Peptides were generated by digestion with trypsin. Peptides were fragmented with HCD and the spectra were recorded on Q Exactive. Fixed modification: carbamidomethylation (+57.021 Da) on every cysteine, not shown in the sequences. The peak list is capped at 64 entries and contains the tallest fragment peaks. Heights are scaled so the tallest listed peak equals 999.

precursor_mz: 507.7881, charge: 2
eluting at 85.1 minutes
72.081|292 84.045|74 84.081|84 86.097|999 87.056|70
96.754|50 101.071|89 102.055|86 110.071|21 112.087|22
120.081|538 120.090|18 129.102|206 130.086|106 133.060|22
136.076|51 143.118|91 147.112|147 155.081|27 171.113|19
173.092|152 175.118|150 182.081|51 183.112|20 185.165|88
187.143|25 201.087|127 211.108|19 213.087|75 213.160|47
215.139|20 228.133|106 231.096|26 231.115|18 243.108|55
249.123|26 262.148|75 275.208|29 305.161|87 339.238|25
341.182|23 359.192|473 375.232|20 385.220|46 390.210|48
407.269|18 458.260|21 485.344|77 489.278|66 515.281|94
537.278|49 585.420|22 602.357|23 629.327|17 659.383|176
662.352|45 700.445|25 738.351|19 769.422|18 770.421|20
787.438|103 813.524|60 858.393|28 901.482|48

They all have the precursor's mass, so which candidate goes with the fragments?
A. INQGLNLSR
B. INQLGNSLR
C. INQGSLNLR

The answer is INQGLNLSR, option A. Tally of matched b and y ions: 9 for A, 7 for B and 6 for C.

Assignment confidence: 99%
Marked peaks:
- 175.118: y1
- 262.148: y2
- 375.232: y3
- 489.278: y4
- 602.357: y5
- 659.383: y6
- 787.438: y7
- 901.482: y8
- 228.133: b2
- 769.422: y7-H2O
- 770.421: y7-NH3
- 385.220: y7-H2O++
- 211.108: b2-NH3
- 84.045: imm(Q-NH3)
- 86.097: imm(L/I)
- 87.056: imm(N)
- 101.071: imm(Q)
- 112.087: imm(R-NH3)